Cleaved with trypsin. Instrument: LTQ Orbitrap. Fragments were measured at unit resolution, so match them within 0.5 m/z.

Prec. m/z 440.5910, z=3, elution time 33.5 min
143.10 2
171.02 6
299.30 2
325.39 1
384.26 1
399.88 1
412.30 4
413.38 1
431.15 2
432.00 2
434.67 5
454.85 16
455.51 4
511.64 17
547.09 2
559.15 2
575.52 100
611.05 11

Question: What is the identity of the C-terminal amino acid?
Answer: R = arginine.

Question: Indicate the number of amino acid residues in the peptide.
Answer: 13 residues in total.

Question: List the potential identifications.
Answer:
1) VAGAIPVHPGFVR, probability 0.99

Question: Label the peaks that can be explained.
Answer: 454.85 y8^2+ | 511.64 y9^2+ | 611.05 y12^2+ | 171.02 b2 | 299.30 b4 | 412.30 b5 | 143.10 a2 | 575.52 y5 or y11^2+ | 434.67 parent-18^3+ | 413.38 b5 isotope